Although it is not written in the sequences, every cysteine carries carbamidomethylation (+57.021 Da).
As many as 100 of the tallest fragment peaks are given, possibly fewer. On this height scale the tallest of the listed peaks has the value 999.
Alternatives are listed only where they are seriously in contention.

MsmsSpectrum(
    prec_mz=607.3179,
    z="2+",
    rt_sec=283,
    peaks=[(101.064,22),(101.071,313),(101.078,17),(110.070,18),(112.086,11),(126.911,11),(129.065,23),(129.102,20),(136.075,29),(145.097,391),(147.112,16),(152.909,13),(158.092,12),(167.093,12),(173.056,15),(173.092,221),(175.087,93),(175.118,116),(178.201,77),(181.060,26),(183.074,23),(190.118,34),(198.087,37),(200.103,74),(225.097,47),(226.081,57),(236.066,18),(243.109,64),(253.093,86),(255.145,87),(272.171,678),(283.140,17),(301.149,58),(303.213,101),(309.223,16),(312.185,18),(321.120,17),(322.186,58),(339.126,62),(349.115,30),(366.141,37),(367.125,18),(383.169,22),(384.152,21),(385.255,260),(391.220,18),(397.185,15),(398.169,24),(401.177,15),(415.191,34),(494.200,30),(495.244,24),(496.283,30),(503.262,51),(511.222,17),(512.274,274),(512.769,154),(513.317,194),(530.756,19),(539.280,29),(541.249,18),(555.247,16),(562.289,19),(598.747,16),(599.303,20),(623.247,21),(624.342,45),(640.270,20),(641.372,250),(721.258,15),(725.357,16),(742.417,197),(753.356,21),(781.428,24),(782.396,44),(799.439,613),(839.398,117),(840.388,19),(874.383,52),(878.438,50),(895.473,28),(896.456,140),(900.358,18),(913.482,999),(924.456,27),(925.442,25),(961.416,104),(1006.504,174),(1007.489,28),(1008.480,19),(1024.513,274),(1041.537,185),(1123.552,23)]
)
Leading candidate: TAQNGTQQLPR [0.99]
Mods: none; Elemental formula: C49H84N18O18; Bond coverage: 9 of 10; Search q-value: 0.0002; Order taken from the database: T1-A2
Fragment ions: {"913.48": "y8+", "272.17": "y2+", "799.44": "y7+", "145.10": "a2+", "101.07": "immonium Q", "1024.51": "y9-NH3+", "385.26": "y3+", "641.37": "y5+", "173.09": "b2+", "742.42": "y6+", "513.32": "y4+", "1041.54": "y9+", "896.46": "y8-NH3+", "175.12": "y1+", "255.15": "y2-NH3+", "200.10": "int AQ", "243.11": "int QN", "301.15": "b3+", "624.34": "y5-NH3+", "415.19": "b4+", "496.28": "y4-NH3+", "895.47": "y8-H2O+", "924.46": "b9-H2O+", "925.44": "b9-NH3+", "781.43": "y7-H2O+", "398.17": "b4-NH3+", "391.22": "y7-H2O++", "283.14": "b3-H2O+", "555.25": "b6-H2O+", "401.18": "int QNGT", "397.19": "b4-H2O+", "158.09": "y1-NH3+", "112.09": "immonium R-NH3"}

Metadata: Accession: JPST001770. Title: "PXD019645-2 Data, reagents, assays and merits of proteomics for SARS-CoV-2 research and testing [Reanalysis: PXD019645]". Protein cleavage by trypsin. Recorded on Orbitrap Fusion Lumos.